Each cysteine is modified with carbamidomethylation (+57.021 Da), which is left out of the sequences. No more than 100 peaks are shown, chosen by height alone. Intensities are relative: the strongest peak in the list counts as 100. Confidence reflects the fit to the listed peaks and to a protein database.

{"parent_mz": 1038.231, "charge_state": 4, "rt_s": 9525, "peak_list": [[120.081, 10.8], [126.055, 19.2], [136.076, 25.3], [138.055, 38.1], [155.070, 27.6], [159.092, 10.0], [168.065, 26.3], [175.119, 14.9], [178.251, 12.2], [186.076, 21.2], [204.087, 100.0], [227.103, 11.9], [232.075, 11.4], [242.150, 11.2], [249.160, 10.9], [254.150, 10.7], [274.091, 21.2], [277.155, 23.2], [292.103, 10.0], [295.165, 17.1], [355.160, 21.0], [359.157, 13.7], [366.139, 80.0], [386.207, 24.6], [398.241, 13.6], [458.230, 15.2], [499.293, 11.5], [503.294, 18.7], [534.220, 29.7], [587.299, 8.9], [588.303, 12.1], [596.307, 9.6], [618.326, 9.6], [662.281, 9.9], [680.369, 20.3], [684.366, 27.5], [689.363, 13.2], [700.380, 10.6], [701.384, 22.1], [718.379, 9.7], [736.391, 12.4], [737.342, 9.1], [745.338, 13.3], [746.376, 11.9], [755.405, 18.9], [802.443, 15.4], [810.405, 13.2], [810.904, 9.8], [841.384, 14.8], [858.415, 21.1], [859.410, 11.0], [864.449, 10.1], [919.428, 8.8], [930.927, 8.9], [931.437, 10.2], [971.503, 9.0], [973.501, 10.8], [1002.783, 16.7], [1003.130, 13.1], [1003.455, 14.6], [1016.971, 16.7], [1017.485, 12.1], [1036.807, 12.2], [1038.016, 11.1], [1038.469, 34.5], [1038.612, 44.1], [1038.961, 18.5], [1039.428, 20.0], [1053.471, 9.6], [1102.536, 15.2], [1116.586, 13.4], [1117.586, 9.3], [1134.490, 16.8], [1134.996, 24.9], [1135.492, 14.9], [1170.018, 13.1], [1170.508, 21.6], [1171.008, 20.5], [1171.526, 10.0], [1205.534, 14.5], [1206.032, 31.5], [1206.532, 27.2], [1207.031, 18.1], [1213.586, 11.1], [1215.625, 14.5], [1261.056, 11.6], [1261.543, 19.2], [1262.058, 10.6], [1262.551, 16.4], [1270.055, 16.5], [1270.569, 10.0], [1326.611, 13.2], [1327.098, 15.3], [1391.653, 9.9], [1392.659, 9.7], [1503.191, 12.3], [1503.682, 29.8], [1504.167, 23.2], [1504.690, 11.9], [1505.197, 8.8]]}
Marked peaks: 120.081 is imm(F), 136.076 is imm(Y), 159.092 is imm(W), 175.119 is y1+, 232.075 is b2+, 386.207 is int. NSAI, 503.294 is y4+, 618.326 is y5+, 689.363 is y6+, 745.338 is b7+, 802.443 is y7+, 841.384 is b8-NH3+, 858.415 is b8+, 930.927 is y16++, 931.437 is y16++ isotope, 971.503 is b9+, 1002.783 is y26+++, 1116.586 is y10+, 1117.586 is y10+ isotope, 1134.490 is y19++, 1134.996 is y19++ isotope, 1135.492 is y19++ 2nd isotope, 1170.018 is y20++, 1205.534 is y21++, 1206.032 is y21++ isotope, 1206.532 is y21++ 2nd isotope, 1207.031 is y21++ 3rd isotope, 1213.586 is y11-H2O+, 1261.056 is y22-H2O++, 1270.055 is y22++, 1326.611 is y23++, 1391.653 is y12+, 1392.659 is y12+ isotope, 1503.682 is y26++
Plausible peptides:
1) ACLQNSAIIATPEQLQ[Deamidated]AAYEDGFHQCDAGWLADQTVR isolated at M+1: likely
2) ACLQNSAIIATPEQ[Deamidated]LQAAYEDGFHQCDAGWLADQTVR isolated at M+1: long shot
Source protein: Aggrecan core protein (ACAN, P16112)

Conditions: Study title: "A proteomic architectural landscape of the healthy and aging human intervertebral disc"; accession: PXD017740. The sample derives from Homo sapiens. Recorded for this sample: material: intervertebral disc; extract: 4M guanidine hydrochloride extract, tryptic peptides; fraction: high pH reversed-phase fraction 2. enzyme=trypsin. Setup: Orbitrap Fusion Lumos, HCD.